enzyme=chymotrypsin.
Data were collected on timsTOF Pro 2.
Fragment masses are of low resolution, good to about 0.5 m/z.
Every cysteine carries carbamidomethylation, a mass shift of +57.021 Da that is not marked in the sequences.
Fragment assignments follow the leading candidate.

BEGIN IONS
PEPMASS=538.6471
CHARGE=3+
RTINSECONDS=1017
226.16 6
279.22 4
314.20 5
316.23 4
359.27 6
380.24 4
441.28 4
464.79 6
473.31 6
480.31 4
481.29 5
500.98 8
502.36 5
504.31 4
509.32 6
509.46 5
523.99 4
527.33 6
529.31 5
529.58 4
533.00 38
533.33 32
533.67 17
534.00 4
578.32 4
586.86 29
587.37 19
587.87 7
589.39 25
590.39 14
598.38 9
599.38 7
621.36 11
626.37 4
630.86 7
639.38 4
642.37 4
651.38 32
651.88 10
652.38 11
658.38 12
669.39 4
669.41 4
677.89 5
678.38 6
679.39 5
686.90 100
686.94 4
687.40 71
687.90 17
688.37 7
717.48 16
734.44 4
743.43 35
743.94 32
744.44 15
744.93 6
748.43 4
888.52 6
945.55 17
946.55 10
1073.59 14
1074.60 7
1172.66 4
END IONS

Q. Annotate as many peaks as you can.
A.
ion	m/z
y4	502.36
y5	589.39
y6	717.48
y6^2+	359.27
y8	888.52
y9	945.55
y9^2+	473.31
y11	1073.59
y12	1172.66
y12^2+	586.86
y13^2+	651.38
y14^2+	686.90
y15^2+	743.43
b6	598.38
b7	669.39
p-18^3+	533.00
y9 isotope	946.55
y11 isotope	1074.60

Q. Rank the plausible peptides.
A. KIAEVGAGGNKSRLTL
ID confidence: firm, 99%